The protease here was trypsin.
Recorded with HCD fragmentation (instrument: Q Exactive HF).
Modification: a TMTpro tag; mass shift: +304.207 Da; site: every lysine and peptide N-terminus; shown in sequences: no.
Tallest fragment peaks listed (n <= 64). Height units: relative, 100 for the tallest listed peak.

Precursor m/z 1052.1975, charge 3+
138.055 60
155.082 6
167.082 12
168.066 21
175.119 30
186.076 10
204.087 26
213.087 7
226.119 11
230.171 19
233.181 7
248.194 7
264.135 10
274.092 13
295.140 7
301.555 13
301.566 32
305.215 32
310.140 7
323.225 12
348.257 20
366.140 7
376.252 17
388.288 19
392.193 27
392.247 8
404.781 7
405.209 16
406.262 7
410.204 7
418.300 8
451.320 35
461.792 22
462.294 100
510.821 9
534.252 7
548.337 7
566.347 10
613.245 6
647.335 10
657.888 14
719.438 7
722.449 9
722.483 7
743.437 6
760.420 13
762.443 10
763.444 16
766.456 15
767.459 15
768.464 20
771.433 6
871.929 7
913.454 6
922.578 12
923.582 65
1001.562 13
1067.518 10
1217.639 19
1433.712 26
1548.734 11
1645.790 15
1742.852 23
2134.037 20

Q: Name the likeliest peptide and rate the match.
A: AKDPPQS[+79.9663]PPDSESEQLLLETER, confident

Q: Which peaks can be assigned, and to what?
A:
  462.294 b3++
  923.582 b3
  305.215 whole tag
  175.119 y1
  1433.712 y12
  1742.852 y15
  2134.037 y19-H3PO4
  348.257 a1
  1217.639 y10
  376.252 b1
  405.209 y3
  1645.790 y14
  657.888 b7-H3PO4++
  760.420 y6
  1001.562 y8
  1548.734 y13
  226.119 internal PQ
  1067.518 y19-H3PO4++
  647.335 y5
  510.821 b4++
  213.087 internal DP
  534.252 y4
  548.337 internal KD
  404.781 b2++
  310.140 internal DPP
  871.929 y15++
  613.245 internal PPDSES

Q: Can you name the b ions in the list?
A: b1, b2, b3 and b4.

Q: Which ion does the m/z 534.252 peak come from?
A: m/z 534.252 is assigned as y4, that is, the last 4 residues (ETER), charge 1+.